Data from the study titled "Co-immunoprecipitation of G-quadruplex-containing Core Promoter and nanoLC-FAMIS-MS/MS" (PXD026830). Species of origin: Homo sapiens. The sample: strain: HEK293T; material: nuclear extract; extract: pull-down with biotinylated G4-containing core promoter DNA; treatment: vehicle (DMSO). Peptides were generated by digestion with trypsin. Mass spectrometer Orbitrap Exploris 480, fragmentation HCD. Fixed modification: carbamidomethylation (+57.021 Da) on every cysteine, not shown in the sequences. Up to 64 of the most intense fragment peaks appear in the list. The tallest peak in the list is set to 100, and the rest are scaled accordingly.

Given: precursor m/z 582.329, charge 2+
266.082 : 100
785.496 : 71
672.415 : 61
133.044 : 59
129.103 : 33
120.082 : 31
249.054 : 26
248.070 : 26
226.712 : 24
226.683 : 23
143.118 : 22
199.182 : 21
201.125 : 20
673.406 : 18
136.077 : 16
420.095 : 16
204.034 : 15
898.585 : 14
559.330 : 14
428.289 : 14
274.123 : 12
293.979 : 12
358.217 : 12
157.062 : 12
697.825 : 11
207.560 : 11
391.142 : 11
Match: KSVLMLIICS
Estimated confidence: confident
Could also be: nothing close
PTMs: only the fixed ones
Formula: C51H94N12O14S2
Theoretical neutral mass: 1162.6454 Da
Intensity explained: 54%
Bond coverage: 5 of 9
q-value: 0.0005
Taxon: Homo sapiens
Observed mass: 1162.643 Da
Fragment annotation: 266.082 is y2 +CS; 428.289 is b4; 559.330 is b5 +M; 672.415 is b6 +L; 785.496 is b7 +I; 898.585 is b8 +I; 248.070 is y2-H2O; 274.123 is IC internal; 358.217 is LML internal; 133.044 is Imm-C(cam)